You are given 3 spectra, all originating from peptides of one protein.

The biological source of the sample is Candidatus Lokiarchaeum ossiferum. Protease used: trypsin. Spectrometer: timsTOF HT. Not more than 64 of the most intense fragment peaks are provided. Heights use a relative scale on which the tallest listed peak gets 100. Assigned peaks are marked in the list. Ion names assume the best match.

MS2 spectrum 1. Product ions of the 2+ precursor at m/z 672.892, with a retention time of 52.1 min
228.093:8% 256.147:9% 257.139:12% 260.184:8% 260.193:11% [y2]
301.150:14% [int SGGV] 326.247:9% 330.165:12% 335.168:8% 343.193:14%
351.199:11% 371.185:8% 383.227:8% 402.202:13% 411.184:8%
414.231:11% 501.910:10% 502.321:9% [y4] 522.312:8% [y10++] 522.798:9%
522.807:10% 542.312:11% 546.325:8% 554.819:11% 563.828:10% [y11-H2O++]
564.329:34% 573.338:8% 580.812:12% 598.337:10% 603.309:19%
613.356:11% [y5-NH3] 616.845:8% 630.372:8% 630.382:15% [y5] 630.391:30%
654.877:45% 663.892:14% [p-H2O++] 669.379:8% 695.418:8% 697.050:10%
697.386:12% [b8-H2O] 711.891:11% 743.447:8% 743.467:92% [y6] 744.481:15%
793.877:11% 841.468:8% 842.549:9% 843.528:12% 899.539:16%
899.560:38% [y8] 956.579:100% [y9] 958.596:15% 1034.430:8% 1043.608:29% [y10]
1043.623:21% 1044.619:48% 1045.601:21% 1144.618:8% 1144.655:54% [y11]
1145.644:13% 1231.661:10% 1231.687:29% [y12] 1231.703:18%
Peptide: ISTSGGVIQELLK
Assignment confidence: 0.99
Alternative assignments: none in contention

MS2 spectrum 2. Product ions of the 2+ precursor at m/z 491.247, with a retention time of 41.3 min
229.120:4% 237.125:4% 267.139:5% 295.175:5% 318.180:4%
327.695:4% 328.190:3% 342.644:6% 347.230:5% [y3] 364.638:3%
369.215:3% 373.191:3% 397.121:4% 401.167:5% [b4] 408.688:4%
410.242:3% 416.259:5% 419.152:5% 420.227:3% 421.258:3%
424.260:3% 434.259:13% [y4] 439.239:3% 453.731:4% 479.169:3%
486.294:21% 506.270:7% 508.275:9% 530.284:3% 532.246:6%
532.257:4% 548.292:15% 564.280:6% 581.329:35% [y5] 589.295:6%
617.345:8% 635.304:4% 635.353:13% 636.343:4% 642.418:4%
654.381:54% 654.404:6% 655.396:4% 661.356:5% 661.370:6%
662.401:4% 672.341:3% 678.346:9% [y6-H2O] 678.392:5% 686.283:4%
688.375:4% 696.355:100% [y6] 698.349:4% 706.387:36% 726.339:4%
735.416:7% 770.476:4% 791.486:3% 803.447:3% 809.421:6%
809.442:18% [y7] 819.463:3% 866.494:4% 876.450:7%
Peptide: DGLDFSSIK
Assignment confidence: 0.99
Alternative assignments: none in contention

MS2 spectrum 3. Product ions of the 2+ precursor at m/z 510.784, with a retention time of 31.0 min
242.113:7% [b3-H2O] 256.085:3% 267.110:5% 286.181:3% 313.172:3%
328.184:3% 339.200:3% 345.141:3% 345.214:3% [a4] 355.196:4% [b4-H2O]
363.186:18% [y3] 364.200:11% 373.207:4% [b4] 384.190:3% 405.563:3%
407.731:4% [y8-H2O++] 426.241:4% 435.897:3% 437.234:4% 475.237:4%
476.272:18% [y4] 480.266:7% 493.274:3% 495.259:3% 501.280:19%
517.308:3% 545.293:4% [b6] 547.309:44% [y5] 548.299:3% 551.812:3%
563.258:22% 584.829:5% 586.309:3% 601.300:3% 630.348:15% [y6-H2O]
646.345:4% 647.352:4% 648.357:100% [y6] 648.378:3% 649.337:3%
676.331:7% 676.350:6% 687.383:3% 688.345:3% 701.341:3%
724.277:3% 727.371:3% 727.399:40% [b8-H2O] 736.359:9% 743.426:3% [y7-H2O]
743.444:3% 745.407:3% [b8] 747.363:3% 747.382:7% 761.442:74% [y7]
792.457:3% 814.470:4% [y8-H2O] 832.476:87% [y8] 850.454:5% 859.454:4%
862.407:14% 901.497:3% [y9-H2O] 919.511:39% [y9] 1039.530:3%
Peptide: TSALTALSEK
Assignment confidence: 0.99
Alternative assignments: none in contention

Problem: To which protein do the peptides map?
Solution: Uncharacterized protein (NEF87_003044, A0ABY6HW21).

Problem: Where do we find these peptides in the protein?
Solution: DGLDFSSIK (16-24), TSALTALSEK (114-123), ISTSGGVIQELLK (274-286).

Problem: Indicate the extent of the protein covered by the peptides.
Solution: 8% coverage, from 32 of 400 residues.